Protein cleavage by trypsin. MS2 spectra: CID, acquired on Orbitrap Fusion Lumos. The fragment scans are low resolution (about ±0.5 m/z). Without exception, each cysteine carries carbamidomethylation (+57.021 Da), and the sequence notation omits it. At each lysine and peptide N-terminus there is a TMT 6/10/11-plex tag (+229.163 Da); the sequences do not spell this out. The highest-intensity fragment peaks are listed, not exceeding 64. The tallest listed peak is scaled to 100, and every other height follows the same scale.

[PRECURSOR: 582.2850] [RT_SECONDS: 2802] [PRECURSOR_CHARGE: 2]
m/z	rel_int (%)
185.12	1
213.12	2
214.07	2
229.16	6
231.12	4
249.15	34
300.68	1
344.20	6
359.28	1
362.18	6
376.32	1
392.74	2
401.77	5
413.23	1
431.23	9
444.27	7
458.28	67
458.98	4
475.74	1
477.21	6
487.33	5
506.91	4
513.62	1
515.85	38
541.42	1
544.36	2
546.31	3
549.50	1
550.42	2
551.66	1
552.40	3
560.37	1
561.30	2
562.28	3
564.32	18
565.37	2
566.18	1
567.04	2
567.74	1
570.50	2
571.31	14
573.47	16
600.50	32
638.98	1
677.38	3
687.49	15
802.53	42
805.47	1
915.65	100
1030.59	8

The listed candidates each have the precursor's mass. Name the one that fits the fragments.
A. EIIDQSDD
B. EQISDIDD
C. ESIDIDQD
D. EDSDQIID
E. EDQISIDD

Choice B, EQISDIDD.

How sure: confident
Assignments: 231.12 = y2-H2O, 249.15 = y2, 344.20 = y3-H2O, 362.18 = y3, 477.21 = y4, 487.33 = b2, 546.31 = y5-H2O, 564.32 = y5, 565.37 = y5 iso1, 573.47 = p-H2O²⁺, 600.50 = b3, 677.38 = y6, 687.49 = b4, 802.53 = b5, 915.65 = b6, 1030.59 = b7